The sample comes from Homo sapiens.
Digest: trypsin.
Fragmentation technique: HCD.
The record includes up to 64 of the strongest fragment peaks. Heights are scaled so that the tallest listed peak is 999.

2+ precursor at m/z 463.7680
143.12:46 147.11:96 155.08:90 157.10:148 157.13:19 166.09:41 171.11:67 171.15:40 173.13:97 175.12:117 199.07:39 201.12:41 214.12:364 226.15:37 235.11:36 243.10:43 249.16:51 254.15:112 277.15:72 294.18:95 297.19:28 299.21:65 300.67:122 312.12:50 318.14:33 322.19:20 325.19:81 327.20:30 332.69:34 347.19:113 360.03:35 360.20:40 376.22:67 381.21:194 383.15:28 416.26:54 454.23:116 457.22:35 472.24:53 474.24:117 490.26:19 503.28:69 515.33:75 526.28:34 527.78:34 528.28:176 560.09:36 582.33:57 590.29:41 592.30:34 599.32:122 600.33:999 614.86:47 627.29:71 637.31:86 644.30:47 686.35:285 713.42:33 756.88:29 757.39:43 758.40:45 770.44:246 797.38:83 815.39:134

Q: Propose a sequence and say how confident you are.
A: [+43.0058]-IGLPGVAEK
How sure: 99%

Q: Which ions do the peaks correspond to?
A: y1 = 147.11; y3 = 347.19; y5 = 503.28; y6 = 600.33; y6(2+) = 300.67; y7 = 713.42; y8 = 770.44; b1 = 157.10; b2 = 214.12; b3 = 327.20; y6-18 = 582.33; a3 = 299.21; int. GL-28 = 143.12; int. PG = 155.08; int. GL = 171.11; int. PGV = 254.15; int. GLPG = 325.19; int. PGVAE = 454.23

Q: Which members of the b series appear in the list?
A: b1, b2 and b3.

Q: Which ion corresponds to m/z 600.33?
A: At m/z 600.33 the ion is y6, which denotes the last 6 residues (PGVAEK), charge 1+.